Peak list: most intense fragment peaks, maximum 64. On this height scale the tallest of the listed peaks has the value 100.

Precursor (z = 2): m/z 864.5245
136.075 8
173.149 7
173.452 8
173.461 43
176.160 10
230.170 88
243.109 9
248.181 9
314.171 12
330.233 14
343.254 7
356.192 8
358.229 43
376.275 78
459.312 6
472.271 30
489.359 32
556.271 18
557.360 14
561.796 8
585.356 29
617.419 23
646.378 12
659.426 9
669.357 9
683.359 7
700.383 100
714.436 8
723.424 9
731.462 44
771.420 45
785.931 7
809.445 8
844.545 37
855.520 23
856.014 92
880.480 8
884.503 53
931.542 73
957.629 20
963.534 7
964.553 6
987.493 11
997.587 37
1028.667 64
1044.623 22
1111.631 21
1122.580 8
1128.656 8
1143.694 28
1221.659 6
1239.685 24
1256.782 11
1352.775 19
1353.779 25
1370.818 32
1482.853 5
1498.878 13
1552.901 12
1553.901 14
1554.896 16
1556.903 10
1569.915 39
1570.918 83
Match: (+229.16)-QNLDALLNQLK(+229.16), probability 99%
Calculated monoisotopic mass: 1727.0347 Da
Precursor error: -0.2 ppm
Intensity explained: 67%
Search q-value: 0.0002
Taxon: Homo sapiens
Measured neutral mass: 1727.034 Da
Peak annotations: 700.383 is b(4) | 856.014 is prec-NH3++ | 230.170 is whole tag | 376.275 is y(1) | 1028.667 is y(7) | 884.503 is b(6) | 771.420 is b(5) | 731.462 is y(4) | 358.229 is b(1) | 997.587 is b(7) | 844.545 is y(5) | 489.359 is y(2) | 1370.818 is y(10) | 472.271 is b(2) | 585.356 is b(3) | 1143.694 is y(8) | 1353.779 is b(10) isotope | 1239.685 is b(9) | 855.520 is prec-H2O++ | 617.419 is y(3) | 1111.631 is b(8) | 957.629 is y(6) | 1352.775 is b(10) | 557.360 is a(3) | 330.233 is a(1) | 1256.782 is y(9) | 243.109 is int(NQ) | 714.436 is y(4)-NH3 | 356.192 is int(LNQ) | 683.359 is b(4)-NH3

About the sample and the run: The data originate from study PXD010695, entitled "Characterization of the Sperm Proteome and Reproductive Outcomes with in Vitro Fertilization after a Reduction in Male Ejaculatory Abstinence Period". Species sampled: Homo sapiens. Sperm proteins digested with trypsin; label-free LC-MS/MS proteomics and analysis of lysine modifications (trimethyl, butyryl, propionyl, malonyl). The sample: material: sperm from semen; clinical group: normal. Peptides were generated by digestion with trypsin. Spectra were acquired by HCD fragmentation; the instrument was Orbitrap Fusion.